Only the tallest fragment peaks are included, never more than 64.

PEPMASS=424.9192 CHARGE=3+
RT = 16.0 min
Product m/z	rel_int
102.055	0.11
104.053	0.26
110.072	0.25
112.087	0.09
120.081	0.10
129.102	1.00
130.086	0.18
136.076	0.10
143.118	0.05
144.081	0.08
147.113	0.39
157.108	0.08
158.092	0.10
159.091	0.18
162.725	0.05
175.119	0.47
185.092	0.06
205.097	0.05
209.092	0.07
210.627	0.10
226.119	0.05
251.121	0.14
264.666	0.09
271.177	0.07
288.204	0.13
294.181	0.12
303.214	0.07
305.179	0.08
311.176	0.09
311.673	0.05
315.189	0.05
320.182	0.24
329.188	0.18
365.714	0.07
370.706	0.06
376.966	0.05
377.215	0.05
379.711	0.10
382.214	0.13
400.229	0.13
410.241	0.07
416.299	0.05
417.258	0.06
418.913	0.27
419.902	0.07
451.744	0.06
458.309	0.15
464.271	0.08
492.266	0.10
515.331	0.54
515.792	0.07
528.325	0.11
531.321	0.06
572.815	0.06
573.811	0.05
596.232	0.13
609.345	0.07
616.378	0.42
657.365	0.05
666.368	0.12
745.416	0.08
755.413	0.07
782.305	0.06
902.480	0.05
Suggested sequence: RKDKETGGILR
Confidence: almost certain
Elemental formula: C53H97N19O17; Monoisotopic mass: 1271.7310 Da; Protein: Structural maintenance of chromosomes protein 2 (SMC2, O95347); Protein positions: 287-297; Taxon: Homo sapiens; Observed mass: 1271.736 Da; Order taken from the database: R1-D3, G8-I9
Fragment annotation: immonium E at 102.06; immonium R-NH3 at 112.09; y1-H2O at 157.11; y1-NH3 at 158.09; y1 at 175.12; b4(2+) at 264.67; y2-NH3 at 271.18; y2 at 288.20; b5-H2O(2+) at 320.18; b5(2+) at 329.19; b6-H2O(2+) at 370.71; b6(2+) at 379.71; b3-H2O at 382.21; b3 at 400.23; parent-H2O(3+) at 418.91; y4 at 458.31; y5 at 515.33; b4 at 528.33; y6 at 616.38; b5 at 657.37; y7 at 745.42

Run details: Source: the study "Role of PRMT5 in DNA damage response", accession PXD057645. Sample: Homo sapiens. The study examines PRMT5, a symmetric arginine dimethyltransferase, and its interacting nuclear and mitochondrial proteins in human cells, and evaluates arginine methylation of these partners. Sample conditions: treatment: untreated. The digest was prepared with trypsin. The instrument in this experiment was Orbitrap Exploris 240; ions were fragmented by HCD.